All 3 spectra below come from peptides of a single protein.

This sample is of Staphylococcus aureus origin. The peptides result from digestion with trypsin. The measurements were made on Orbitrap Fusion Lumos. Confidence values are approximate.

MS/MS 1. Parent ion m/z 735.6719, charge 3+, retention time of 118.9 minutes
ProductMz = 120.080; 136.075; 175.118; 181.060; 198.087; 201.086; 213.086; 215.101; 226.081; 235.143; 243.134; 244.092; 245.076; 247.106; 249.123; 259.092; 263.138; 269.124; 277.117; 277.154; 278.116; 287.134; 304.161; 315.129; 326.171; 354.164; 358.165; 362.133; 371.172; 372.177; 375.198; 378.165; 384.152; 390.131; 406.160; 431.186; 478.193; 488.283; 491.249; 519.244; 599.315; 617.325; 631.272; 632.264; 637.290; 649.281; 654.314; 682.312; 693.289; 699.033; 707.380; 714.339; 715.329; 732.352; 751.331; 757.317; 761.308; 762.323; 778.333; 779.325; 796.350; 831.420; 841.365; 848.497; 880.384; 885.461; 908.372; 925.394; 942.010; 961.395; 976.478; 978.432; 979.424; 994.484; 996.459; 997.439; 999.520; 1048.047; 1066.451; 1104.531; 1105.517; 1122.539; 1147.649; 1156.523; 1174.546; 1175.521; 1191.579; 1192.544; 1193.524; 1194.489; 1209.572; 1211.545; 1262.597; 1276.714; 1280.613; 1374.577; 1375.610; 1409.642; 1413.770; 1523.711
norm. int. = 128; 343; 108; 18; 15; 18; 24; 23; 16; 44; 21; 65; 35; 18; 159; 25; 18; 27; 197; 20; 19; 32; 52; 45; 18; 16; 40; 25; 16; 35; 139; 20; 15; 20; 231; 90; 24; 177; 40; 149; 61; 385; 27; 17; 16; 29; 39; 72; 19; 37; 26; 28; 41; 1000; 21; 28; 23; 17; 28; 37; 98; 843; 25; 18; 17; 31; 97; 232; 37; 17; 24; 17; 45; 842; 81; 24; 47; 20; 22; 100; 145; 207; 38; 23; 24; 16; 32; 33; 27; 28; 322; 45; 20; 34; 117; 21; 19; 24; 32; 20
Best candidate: FEELYNEASQYVDELAER
Assignment confidence: near certain, 99%
Alternatives: none
Ions assigned:
732.352 → y6
831.420 → y7
994.484 → y8
617.325 → y5
136.075 → immonium Y
1209.572 → y10
925.394 → b7
406.160 → b3
1122.539 → y9
277.117 → b2
488.283 → y4
249.123 → a2
519.244 → b4
1105.517 → y9-NH3
375.198 → y3
120.080 → immonium F
1280.613 → y11
175.118 → y1
1104.531 → y9-H2O
796.350 → b6
908.372 → b7-NH3
682.312 → b5
244.092 → NE internal
599.315 → y5-H2O
304.161 → y2
315.129 → NEA internal
235.143 → YV-CO internal
715.329 → y6-NH3
491.249 → a4
654.314 → a5
779.325 → b6-NH3
245.076 → DE internal
372.177 → EEL internal
1192.544 → y10-NH3
287.134 → y2-NH3
778.333 → b6-H2O
714.339 → y6-H2O
1194.489 → b10-NH3
259.092 → EE internal
976.478 → y8-H2O
1409.642 → y12
478.193 → YNEA internal
215.101 → VD internal
243.134 → EL internal
1374.577 → b11
1262.597 → y11-H2O
378.165 → a3
1523.711 → y13
277.154 → LY internal
278.116 → YN internal
201.086 → EA internal
263.138 → YV internal
354.164 → EEL-H2O internal
226.081 → NE-H2O internal

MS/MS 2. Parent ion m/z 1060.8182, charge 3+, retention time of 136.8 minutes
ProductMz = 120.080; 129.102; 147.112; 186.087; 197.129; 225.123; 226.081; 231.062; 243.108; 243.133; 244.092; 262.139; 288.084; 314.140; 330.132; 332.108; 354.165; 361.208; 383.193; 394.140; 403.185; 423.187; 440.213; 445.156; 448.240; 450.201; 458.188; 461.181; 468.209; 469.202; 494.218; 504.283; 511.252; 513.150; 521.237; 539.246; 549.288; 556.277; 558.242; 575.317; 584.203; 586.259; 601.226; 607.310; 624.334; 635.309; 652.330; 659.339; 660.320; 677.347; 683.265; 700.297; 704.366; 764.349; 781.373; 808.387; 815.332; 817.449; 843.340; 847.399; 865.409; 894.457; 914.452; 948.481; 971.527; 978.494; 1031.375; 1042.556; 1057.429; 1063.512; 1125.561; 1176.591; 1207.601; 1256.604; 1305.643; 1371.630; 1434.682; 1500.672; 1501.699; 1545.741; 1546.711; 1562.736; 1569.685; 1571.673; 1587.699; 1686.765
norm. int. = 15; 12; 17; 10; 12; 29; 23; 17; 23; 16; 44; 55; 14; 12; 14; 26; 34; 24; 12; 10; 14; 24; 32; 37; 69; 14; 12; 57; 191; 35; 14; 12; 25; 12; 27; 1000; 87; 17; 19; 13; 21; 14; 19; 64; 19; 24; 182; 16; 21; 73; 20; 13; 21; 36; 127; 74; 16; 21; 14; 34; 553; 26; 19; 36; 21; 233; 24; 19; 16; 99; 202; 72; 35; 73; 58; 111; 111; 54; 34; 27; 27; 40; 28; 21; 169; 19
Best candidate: [-17.0265]-QLENAIEIAGNAGDDVSEDMFIGMQTSVDK
Assignment confidence: near certain, 99%
Alternatives: none
Ions assigned:
539.246 → b5
865.409 → y8
978.494 → y9
1125.561 → y10
468.209 → b4
652.330 → b6
1587.699 → y14
781.373 → b7
1371.630 → y12
549.288 → y5
808.387 → y7
677.347 → y6
1256.604 → y11
448.240 → y4
262.139 → y2
1500.672 → y13
244.092 → EN internal
764.349 → b7-NH3
1207.601 → b12
354.165 → b3
847.399 → y8-H2O
440.213 → a4
225.123 → b2
1569.685 → y14-H2O
521.237 → b5-H2O
894.457 → b8
332.108 → SED internal
511.252 → a5
361.208 → y3
635.309 → b6-NH3
243.108 → AGN internal
226.081 → EN-H2O internal
660.320 → y6-NH3
1686.765 → y15
624.334 → a6
231.062 → DD internal
147.112 → y1
659.339 → y6-H2O
243.133 → LE internal
120.080 → immonium F
288.084 → GDD internal
403.185 → TSVD internal
330.132 → DDV internal
450.201 → b4-H2O
197.129 → a2
129.102 → y1-H2O
394.140 → DMF internal
186.087 → NA internal

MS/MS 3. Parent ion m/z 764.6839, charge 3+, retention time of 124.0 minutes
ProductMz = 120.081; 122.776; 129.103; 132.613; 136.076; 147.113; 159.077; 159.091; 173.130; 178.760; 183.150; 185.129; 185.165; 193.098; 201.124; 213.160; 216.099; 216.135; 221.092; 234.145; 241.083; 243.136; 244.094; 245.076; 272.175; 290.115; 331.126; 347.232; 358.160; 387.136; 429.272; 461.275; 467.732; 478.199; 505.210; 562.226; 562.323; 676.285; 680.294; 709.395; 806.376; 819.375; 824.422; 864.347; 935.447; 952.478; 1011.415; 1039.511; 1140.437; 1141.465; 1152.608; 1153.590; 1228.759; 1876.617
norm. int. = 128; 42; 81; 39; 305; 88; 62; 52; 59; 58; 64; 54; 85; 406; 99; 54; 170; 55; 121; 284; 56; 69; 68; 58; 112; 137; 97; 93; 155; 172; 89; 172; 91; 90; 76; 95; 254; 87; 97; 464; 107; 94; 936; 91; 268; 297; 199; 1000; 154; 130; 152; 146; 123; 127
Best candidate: GYSAEQM[+15.9949]VEELSQDFTNISK
Assignment confidence: near certain, 99%
Alternatives: none
Ions assigned:
1039.511 → y9
824.422 → y7
709.395 → y6
193.098 → a2
136.076 → immonium Y
952.478 → y8
234.145 → y2
935.447 → y8-NH3
562.323 → y5
1011.415 → b9
461.275 → y4
216.099 → SQ internal
358.160 → VEE internal
1140.437 → b10
1152.608 → y10
290.115 → b3-H2O
120.081 → immonium F
221.092 → b2
201.124 → LS internal
331.126 → SQD internal
347.232 → y3
864.347 → b8-H2O
467.732 → y8-H2O++
478.199 → SQDF internal
147.113 → y1
129.103 → y1-H2O
243.136 → EL internal
244.094 → QD internal
159.077 → SA internal
173.130 → LS-CO internal
216.135 → y2-H2O

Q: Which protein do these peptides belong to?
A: DNA starvation/stationary phase protection protein (dps, W8TUK8).

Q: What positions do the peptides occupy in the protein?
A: FEELYNEASQYVDELAER (44-61), GYSAEQMVEELSQDFTNISK (88-107), QLENAIEIAGNAGDDVSEDMFIGMQTSVDK (108-137).

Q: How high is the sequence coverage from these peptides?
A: The sequence coverage is 68 of 147 residues, equal to 46%.